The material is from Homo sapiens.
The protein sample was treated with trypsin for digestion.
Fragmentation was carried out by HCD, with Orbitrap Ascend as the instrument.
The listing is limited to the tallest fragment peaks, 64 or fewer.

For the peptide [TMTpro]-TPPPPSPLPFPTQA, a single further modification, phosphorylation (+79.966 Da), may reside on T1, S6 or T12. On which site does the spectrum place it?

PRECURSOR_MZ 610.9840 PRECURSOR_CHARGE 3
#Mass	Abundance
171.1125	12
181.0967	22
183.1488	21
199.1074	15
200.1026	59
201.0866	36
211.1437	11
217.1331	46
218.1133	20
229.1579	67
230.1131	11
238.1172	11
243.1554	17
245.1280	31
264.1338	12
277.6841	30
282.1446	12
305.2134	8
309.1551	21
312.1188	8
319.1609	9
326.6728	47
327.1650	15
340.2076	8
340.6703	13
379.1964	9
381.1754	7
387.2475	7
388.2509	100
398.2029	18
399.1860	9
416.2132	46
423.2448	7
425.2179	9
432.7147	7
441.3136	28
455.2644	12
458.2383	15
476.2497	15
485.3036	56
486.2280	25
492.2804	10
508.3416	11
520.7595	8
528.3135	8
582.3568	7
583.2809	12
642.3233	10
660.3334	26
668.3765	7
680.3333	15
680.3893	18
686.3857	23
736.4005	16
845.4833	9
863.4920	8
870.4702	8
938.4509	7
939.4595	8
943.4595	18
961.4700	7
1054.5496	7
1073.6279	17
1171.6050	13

The modification is on T1: [TMTpro]-T[Phospho]PPPPSPLPFPTQA. Checked against b1 at 486.2280, b2 at 583.2809 and b3 at 680.3333: T1 fits, no fit for S6. The evidence from y4 at 416.2132, b1 at 486.2280 and y6 at 660.3334 fits T1 and not T12.

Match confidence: 99%
Identified fragments:
y2-18 200.1026
y2-17 201.0866
y2 218.1133
internal-PPS-18 264.1338
internal-PPS 282.1446
tag ion 305.2134
internal-PTQ-18 309.1551
y3 319.1609
internal-PTQ 327.1650
internal-PPPS 379.1964
y4-18 398.2029
y4-17 399.1860
y4 416.2132
internal-PLPF 455.2644
internal-PPPPS 476.2497
b2-98 485.3036
b1 486.2280
internal-PPSPL 492.2804
b3-98 582.3568
b2 583.2809
y6-18 642.3233
y6 660.3334
b3 680.3333
b6-98 863.4920
y8 870.4702
b6-18 943.4595
b6 961.4700
y10 1054.5496
b8-98 1073.6279
b8 1171.6050